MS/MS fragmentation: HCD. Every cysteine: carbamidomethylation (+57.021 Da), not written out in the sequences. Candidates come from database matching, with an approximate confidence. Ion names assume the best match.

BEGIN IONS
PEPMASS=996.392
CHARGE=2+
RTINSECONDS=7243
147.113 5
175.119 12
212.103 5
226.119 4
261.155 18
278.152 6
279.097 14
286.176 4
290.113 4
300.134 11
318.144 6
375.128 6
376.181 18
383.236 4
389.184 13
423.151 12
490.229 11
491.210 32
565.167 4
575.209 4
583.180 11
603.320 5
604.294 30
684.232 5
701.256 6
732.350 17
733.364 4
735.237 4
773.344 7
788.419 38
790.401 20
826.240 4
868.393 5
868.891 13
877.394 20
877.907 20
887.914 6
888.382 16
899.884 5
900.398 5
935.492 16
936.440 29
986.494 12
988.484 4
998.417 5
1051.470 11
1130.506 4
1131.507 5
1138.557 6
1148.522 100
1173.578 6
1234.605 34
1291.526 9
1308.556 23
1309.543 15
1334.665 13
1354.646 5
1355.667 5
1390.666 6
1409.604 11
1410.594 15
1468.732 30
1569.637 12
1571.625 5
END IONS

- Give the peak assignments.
  147.113  y1
261.155  y2
376.181  y3
491.210  y4
604.294  y5
732.350  y6
936.440  y8
1051.470  y9
1148.522  y10
1308.556  y11
1409.604  y12
1569.637  y13
423.151  b4
583.180  b5
684.232  b6
1130.506  y10-18
1131.507  y10-17
1291.526  y11-17
290.113  b3-18
565.167  b5-18
826.240  b7-18
279.097  internal-YD

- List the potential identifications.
  GSYDCTCPDGFQLDDNK, probability 99%

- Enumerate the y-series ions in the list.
  y1, y2, y3, y4, y5, y6, y8, y9, y10, y11, y12 and y13.